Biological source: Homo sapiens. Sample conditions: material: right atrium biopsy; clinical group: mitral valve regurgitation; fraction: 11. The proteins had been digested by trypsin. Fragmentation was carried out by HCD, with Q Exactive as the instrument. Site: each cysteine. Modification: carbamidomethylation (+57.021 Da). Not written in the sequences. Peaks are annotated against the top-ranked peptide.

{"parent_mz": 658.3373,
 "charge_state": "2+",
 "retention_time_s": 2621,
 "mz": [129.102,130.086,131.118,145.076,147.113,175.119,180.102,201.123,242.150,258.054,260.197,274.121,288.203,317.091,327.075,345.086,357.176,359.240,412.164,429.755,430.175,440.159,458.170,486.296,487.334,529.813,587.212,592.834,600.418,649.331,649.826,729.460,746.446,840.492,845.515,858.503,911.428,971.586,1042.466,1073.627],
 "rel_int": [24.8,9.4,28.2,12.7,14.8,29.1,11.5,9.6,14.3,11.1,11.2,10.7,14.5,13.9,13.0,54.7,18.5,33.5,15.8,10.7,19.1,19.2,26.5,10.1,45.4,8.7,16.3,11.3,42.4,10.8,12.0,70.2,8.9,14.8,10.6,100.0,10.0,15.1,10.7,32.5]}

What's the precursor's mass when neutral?
Neutral mass: 1314.660 Da; formula: (m/z − 1.00728) × 2.

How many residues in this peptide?
Residue count: 11.

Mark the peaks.
y1: 175.119
y2: 288.203
y3: 359.240
y4: 487.334
y5: 600.418
y6: 729.460
y7: 858.503
y7++: 429.755
y8: 971.586
y8++: 486.296
y9++: 529.813
b2: 258.054
b3: 345.086
b4: 458.170
b5: 587.212
y7-H2O: 840.492
b3-H2O: 327.075
b4-H2O: 440.159
a3: 317.091
a4: 430.175
precursor-H2O++: 649.331
precursor-NH3++: 649.826
int(SL): 201.123

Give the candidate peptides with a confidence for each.
CN[-17.0265]SLEEIKALR
Match confidence: highly likely, 90%

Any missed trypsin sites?
Yes; the enzyme missed 1, after K8.

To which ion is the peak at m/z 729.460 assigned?
m/z 729.460, ion y6, the last 6 residues (EIKALR), charge 1+.

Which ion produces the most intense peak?
Identity of m/z 858.503: y7 - the last 7 residues (EEIKALR), charge 1+.

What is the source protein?
Spectrin alpha chain, non-erythrocytic 1 (SPTAN1, Q13813), residues 2120 to 2130.